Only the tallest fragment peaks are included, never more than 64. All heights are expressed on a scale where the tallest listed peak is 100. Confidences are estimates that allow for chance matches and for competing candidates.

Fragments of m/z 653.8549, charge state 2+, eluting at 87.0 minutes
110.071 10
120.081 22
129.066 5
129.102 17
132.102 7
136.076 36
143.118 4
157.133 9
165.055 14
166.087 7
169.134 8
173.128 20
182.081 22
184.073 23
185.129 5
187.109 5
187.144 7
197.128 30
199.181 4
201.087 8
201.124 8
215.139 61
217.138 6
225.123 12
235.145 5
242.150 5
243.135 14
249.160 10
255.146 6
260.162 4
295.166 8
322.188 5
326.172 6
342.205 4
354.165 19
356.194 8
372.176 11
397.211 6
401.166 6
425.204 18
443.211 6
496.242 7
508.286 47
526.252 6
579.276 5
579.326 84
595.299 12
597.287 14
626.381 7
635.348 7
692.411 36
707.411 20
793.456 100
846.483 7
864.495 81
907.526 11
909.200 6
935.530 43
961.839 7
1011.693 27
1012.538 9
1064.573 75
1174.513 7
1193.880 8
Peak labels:
182.081 y1+ +Y
295.166 y2+ +L
508.286 y4+ +GR
579.326 y5+ +A
692.411 y6+ +L
793.456 y7+ +T
864.495 y8+ +A
935.530 y9+ +A
1064.573 y10+ +E
243.135 b2+ +EI
372.176 b3+ +E
443.211 b4+ +A
1012.538 b10+
846.483 y8-H2O+
225.123 b2-H2O+
354.165 b3-H2O+
425.204 b4-H2O+
496.242 b5-H2O+
597.287 b6-H2O+
215.139 a2+
129.066 int. AG
157.133 int. LA-CO
185.129 int. LA
201.087 int. EA
242.150 int. LAG
136.076 Imm-Y
Assignment: EIEAATLAGRLY - near certain, 99%
Modified residues: none
Precursor error: +1.8 ppm
Matched intensity: 66%
Cleavages seen: 9 of 11
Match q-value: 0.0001
Source protein: Smoothelin (SMTN, P53814)
Taxon: Homo sapiens
Neutral mass: 1305.695 Da
Order not shown by the fragments: E1-I2, G9-R10

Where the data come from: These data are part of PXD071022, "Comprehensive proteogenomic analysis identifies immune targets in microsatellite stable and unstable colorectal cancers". The sample material stems from Homo sapiens. Conditions of this sample: material: primary tumor tissue (colon); clinical group: colorectal adenocarcinoma; extract: HLA class I peptides (W6/32 immunoprecipitation). The analysis was done without digesting the sample with a protease. Acquired on Orbitrap Ascend.